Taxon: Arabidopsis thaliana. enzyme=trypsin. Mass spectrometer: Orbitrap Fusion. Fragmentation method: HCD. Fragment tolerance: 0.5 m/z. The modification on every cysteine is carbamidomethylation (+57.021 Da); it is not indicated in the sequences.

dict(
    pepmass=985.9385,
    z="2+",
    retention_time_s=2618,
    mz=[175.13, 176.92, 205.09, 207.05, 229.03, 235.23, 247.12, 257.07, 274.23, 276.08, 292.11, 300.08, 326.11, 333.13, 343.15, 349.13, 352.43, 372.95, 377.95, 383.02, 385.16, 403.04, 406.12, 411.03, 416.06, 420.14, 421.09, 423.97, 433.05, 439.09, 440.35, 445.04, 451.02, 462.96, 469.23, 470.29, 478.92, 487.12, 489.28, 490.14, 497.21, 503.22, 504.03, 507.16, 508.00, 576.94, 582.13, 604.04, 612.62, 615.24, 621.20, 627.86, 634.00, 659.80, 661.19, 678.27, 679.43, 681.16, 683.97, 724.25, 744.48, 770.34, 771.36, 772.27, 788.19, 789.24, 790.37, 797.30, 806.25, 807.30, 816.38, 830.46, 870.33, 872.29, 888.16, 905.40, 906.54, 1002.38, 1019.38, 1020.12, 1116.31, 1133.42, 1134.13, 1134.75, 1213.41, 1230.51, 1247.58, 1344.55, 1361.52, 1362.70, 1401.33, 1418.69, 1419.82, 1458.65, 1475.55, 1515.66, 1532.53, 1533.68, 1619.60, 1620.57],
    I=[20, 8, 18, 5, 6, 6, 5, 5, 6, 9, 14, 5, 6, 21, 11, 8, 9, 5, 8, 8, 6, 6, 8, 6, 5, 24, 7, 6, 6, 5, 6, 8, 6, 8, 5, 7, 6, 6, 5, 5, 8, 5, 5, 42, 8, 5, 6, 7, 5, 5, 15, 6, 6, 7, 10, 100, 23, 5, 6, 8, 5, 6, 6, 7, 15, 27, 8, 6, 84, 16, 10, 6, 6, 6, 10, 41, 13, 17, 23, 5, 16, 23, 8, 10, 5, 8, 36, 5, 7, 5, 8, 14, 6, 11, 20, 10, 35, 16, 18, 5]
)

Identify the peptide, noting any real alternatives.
{"FGFSGGGNNNNVQGNSSGTR": 0.99}

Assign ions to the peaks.
175.13 [y1], 176.92 [a2], 205.09 [b2], 276.08 [y2], 333.13 [y3], 403.04 [y4-NH3], 411.03 [a4], 420.14 [y4], 439.09 [b4], 507.16 [y5], 508.00 [y5 M+1], 582.13 [a7], 621.20 [y6], 661.19 [y7-NH3], 678.27 [y7], 679.43 [y7 M+1], 724.25 [b8], 788.19 [y8-H2O], 789.24 [y8-NH3], 790.37 [y8-NH3 M+1], 806.25 [y8], 807.30 [y8 M+1], 905.40 [y9], 906.54 [y9 M+1], 1002.38 [y10-NH3], 1019.38 [y10], 1133.42 [y11], 1230.51 [y12-NH3], 1247.58 [y12], 1344.55 [y13-NH3], 1361.52 [y13], 1362.70 [y13 M+1], 1418.69 [y14], 1419.82 [y14 M+1], 1458.65 [y15-NH3], 1475.55 [y15], 1515.66 [y16-NH3], 1532.53 [y16], 1533.68 [y16 M+1], 1619.60 [y17]

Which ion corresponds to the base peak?
That's y7 at m/z 678.27, in other words the last 7 residues (GNSSGTR), charge 1+.

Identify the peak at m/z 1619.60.
Peak m/z 1619.60 -> y17: the last 17 residues (SGGGNNNNVQGNSSGTR), charge 1+.

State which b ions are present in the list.
b2, b4 and b8.

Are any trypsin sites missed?
Missed cleavages: none.